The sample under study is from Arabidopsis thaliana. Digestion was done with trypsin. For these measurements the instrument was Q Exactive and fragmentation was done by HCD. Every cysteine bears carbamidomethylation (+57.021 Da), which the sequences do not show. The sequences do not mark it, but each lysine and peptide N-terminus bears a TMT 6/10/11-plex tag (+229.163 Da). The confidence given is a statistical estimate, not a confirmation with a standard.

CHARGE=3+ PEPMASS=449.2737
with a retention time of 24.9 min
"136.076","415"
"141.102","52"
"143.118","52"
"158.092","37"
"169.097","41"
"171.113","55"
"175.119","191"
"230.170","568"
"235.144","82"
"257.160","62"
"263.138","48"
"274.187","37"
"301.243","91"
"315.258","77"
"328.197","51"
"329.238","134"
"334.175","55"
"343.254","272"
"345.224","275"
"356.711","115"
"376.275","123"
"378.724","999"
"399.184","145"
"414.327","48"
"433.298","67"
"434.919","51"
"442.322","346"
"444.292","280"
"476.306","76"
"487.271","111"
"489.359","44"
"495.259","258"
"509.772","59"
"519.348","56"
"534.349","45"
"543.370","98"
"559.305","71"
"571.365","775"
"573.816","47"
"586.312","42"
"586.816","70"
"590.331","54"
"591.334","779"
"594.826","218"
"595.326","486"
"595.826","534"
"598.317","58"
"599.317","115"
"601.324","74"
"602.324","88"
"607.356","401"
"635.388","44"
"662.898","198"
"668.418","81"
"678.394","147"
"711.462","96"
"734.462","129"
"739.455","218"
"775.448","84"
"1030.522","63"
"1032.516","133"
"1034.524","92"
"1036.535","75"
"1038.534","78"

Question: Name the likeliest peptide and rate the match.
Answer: LVEPAYVAVR (prob. 99%)

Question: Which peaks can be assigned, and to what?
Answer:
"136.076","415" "immonium Y"
"141.102","52" "unknown"
"143.118","52" "unknown"
"158.092","37" "y1-NH3"
"169.097","41" "unknown"
"171.113","55" "unknown"
"175.119","191" "y1"
"230.170","568" "cleaved tag"
"235.144","82" "unknown"
"257.160","62" "y2-NH3"
"263.138","48" "unknown"
"274.187","37" "y2"
"301.243","91" "unknown"
"315.258","77" "a1"
"328.197","51" "y3-NH3"
"329.238","134" "unknown"
"334.175","55" "int(AYV)"
"343.254","272" "b1"
"345.224","275" "y3"
"356.711","115" "unknown"
"376.275","123" "unknown"
"378.724","999" "unknown"
"399.184","145" "unknown"
"414.327","48" "a2"
"433.298","67" "unknown"
"434.919","51" "unknown"
"442.322","346" "b2"
"444.292","280" "y4"
"476.306","76" "unknown"
"487.271","111" "unknown"
"489.359","44" "unknown"
"495.259","258" "unknown"
"509.772","59" "unknown"
"519.348","56" "unknown"
"534.349","45" "unknown"
"543.370","98" "a3"
"559.305","71" "unknown"
"571.365","775" "b3"
"573.816","47" "unknown"
"586.312","42" "unknown"
"586.816","70" "unknown"
"590.331","54" "y5-NH3"
"591.334","779" "unknown"
"594.826","218" "unknown"
"595.326","486" "unknown"
"595.826","534" "unknown"
"598.317","58" "unknown"
"599.317","115" "unknown"
"601.324","74" "unknown"
"602.324","88" "unknown"
"607.356","401" "y5"
"635.388","44" "unknown"
"662.898","198" "unknown"
"668.418","81" "b4"
"678.394","147" "y6"
"711.462","96" "a5"
"734.462","129" "unknown"
"739.455","218" "b5"
"775.448","84" "y7"
"1030.522","63" "unknown"
"1032.516","133" "unknown"
"1034.524","92" "unknown"
"1036.535","75" "unknown"
"1038.534","78" "unknown"